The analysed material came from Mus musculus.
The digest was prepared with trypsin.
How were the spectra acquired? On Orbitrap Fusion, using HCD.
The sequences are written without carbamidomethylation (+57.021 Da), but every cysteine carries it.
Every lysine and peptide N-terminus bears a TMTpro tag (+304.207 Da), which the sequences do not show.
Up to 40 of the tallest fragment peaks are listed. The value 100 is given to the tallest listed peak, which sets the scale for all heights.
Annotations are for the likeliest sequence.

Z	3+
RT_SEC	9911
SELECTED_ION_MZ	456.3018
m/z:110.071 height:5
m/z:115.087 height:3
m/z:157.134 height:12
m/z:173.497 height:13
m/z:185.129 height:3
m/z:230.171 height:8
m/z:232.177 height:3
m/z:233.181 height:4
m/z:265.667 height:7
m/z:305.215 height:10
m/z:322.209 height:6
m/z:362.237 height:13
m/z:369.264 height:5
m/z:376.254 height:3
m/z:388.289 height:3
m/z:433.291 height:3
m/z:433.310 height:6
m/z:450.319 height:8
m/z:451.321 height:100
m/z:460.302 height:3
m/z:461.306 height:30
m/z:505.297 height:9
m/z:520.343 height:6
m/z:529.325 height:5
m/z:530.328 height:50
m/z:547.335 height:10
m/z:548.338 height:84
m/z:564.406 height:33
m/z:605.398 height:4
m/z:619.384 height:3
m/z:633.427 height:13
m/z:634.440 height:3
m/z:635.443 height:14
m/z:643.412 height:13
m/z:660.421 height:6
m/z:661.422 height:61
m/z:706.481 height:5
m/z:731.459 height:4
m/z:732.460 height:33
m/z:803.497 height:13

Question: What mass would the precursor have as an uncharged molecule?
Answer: 1365.884 Da, from (m/z − 1.00728) × 3.

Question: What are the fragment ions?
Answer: {"451.321": "y1", "564.406": "y2", "635.443": "y3", "706.481": "y4", "362.237": "b1", "461.306": "b2", "548.338": "b3", "661.422": "b4", "732.460": "b5", "803.497": "b6", "530.328": "b3-H2O", "643.412": "b4-H2O", "433.310": "a2", "520.343": "a3", "633.427": "a4", "157.134": "int(LA-CO)", "185.129": "int(LA)", "305.215": "cleaved tag"}

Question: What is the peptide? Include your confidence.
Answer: GVSLAALK, probability 0.99

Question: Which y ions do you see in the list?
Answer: y1, y2, y3 and y4.

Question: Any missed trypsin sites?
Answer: None present.

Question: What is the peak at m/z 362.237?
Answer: It is b1 at m/z 362.237: the first residue (G), charge 1+.

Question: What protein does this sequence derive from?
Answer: Histone H1.2 (H1-2, P15864), residues 56 to 63 (other genes whose proteins hold it: 3).